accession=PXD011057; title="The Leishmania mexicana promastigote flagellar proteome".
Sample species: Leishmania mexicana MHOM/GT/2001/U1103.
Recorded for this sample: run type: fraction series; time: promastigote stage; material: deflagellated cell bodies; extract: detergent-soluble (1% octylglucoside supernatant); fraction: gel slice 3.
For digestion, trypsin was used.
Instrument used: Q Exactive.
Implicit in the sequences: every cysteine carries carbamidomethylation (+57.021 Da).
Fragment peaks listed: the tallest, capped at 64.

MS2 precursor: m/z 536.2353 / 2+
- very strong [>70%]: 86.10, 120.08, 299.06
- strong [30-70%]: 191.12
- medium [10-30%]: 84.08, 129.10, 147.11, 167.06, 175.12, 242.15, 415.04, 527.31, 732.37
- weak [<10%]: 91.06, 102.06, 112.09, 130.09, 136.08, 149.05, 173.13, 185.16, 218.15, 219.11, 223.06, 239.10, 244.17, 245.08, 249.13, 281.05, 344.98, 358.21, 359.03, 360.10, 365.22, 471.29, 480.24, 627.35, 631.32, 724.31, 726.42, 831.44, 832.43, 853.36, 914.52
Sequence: AFEDEDFAK
Assignment confidence: 99%
Modifications: none; Elemental formula: C48H66N10O18; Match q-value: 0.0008; Source protein: phosphoglycerate mutase (2,3-diphosphoglycerate-independent) (LMXM_36_6650, E9AUA1); Location: 292-300; Protein's organism: Leishmania mexicana; Neutral mass: 1070.456 Da; Residues whose order the peaks leave open: A1-F2, D4-E5
Fragment matches: {"120.08": "imm(F)", "191.12": "a2", "129.10": "y1-18", "147.11": "y1", "84.08": "imm(K-17)", "365.22": "y3", "218.15": "y2", "853.36": "y7", "130.09": "y1-17", "102.06": "imm(E)", "724.31": "y6", "219.11": "b2", "480.24": "y4", "360.10": "internal-DED"}